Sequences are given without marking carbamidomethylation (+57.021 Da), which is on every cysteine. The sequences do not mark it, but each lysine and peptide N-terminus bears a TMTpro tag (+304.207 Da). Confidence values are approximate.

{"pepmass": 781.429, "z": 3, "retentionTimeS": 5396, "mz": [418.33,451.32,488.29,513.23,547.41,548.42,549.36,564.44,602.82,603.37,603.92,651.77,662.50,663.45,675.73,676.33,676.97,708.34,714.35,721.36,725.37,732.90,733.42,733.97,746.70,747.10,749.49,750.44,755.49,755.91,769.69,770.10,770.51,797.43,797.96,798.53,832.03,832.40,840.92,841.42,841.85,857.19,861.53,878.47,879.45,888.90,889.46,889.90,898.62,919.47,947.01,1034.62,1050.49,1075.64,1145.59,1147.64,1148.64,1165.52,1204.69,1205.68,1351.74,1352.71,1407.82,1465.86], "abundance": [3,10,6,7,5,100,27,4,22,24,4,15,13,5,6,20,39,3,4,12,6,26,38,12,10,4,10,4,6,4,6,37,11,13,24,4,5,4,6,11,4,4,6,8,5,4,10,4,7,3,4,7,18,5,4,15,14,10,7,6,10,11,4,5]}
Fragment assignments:
548.42 y2
549.36 y2+i
732.90 b11²⁺
602.82 b9²⁺
676.33 b10²⁺
1147.64 b8
1148.64 b8+i
797.43 b12²⁺
662.50 y3
841.42 b13²⁺
451.32 y1
1351.74 b10
749.49 y4
878.47 y5
1204.69 b9
1034.62 b7
861.53 y5-NH3
1205.68 b9+i
832.03 b13-H2O²⁺
879.45 y5+i
750.44 y4+i
919.47 b6
418.33 b1
Assignment: LASDVEDLGFIESNPK (99%)
Theoretical neutral mass: 2341.2662 Da
Intensity explained: 46%
Bond coverage: 11 of 15
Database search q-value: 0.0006
Source protein: Translation initiation factor IF-3 (infC, A0A291Q4J1)
Protein positions: 125-140
Species: Streptomyces formicae
Measured neutral mass: 2341.265 Da

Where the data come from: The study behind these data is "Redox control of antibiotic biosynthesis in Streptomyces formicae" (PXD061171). The biological material was derived from Streptomyces formicae. Sample conditions: material: whole-cell biomass; medium: SFM agar; time: 5 days growth. Digested with trypsin. The measurements used Orbitrap Eclipse as the mass spectrometer and CID for fragmentation. Low-resolution MS/MS; allow 0.5 m/z on fragment masses.